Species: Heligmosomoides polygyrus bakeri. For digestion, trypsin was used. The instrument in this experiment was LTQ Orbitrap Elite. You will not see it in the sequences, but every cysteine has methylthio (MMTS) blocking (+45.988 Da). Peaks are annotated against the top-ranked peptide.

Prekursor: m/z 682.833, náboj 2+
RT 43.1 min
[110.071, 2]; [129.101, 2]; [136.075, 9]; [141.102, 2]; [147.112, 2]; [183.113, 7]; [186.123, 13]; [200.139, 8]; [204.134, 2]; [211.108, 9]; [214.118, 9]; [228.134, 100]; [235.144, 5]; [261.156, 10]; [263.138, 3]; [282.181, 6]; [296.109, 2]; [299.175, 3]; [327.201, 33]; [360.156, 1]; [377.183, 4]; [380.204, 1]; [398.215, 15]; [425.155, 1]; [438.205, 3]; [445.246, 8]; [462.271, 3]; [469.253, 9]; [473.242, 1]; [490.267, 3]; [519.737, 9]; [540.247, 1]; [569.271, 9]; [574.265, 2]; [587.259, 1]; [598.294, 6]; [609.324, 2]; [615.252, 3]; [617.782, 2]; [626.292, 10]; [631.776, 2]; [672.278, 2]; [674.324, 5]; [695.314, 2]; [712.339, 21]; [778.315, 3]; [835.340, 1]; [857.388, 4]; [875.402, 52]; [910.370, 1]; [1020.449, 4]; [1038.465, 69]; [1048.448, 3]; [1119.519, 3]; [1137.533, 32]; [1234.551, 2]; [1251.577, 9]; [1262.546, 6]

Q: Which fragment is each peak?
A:
| m/z | ion |
|---|---|
| 147.112 | y1 +K |
| 204.134 | y2 +G |
| 261.156 | y3 +G |
| 398.215 | y4 +H |
| 469.253 | y5 +A |
| 598.294 | y6 +E |
| 712.339 | y7 +N |
| 875.402 | y8 +Y |
| 438.205 | y8++ |
| 1038.465 | y9 +Y |
| 519.737 | y9++ |
| 1137.533 | y10 +V |
| 569.271 | y10++ |
| 1251.577 | y11 +N |
| 626.292 | y11++ |
| 228.134 | b2 +IN |
| 327.201 | b3 +V |
| 490.267 | b4 +Y |
| 129.101 | y1-H2O |
| 186.123 | y2-H2O |
| 380.204 | y4-H2O |
| 695.314 | y7-NH3 |
| 857.388 | y8-H2O |
| 1020.449 | y9-H2O |
| 1119.519 | y10-H2O |
| 1234.551 | y11-NH3 |
| 617.782 | y11-NH3++ |
| 211.108 | b2-NH3 |
| 473.242 | b4-NH3 |
| 200.139 | a2 |
| 462.271 | a4 |
| 674.324 | p-NH3++ |
| 214.118 | internal-NV |
| 235.144 | internal-VY-CO |
| 263.138 | internal-VY |
| 377.183 | internal-NVY |
| 540.247 | internal-NVYY |
| 110.071 | imm. H |
| 136.075 | imm. Y |

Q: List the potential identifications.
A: {"INVYYNEAHGGK": 0.99}